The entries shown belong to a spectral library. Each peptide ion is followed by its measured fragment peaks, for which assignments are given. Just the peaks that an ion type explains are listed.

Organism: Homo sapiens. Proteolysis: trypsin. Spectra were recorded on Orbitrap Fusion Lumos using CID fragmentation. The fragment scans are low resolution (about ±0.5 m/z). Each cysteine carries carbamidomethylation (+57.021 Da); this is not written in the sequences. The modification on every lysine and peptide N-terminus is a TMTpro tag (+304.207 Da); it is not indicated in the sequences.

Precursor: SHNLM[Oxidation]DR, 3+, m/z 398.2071
392.6(999) (parent-H2O^3)
322.4(575) (b3^2)
510.1(259) (b6^2)
265.4(255) (b2^2)
550.5(223) (y4)
378.9(211) (b4^2)
664.3(174) (y5)
529.5(172) (b2)
437.3(155) (y3)
175.3(80) (y1)
333.0(53) (y5^2)
665.4(33) (y5 M+1)
Probability: 0.99

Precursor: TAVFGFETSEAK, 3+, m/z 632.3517
723.3(999) (b11^2 or b4)
678.6(818) (b10-H2O^2)
451.4(565) (y1)
522.4(496) (y2)
579.6(325) (b8^2)
614.1(281) (b9-H2O^2)
626.5(166) (parent-H2O^3)
623.3(142) (b9^2)
687.4(133) (b10^2)
651.4(118) (y3)
523.4(108) (y2 M+1)
452.4(79) (y1 M+1)
576.4(40) (b3)
738.4(39) (y4)
Probability: 0.99